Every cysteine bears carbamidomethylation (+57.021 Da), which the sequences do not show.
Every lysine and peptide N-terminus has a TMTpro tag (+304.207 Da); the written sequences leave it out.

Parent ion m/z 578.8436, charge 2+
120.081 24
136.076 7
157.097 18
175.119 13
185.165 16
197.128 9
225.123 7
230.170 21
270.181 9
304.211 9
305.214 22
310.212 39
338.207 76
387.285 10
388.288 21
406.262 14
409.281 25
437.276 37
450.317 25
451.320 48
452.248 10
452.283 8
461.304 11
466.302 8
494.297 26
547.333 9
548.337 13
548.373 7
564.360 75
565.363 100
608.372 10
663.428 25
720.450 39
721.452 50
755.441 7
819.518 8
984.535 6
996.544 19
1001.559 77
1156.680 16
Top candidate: GVFFLNR 90%
Precursor mass error: +0.1 ppm; Observed mass: 1155.673 Da
Peak assignments: 120.081 [F immonium]; 305.214 [tag ion]; 1156.680 [precursor+]; 175.119 [y1+]; 461.304 [b2+]; 608.372 [b3+]; 755.441 [b4+]

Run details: Sample origin: Mus musculus. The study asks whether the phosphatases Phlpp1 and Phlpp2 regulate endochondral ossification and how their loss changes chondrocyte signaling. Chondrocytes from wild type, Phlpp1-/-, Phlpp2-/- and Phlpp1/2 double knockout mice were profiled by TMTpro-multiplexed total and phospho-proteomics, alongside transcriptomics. Conditions of this sample: material: chondrocytes; extract: total protein (unenriched); fraction: 08. The protease used was trypsin. Recorded on Orbitrap Fusion Lumos.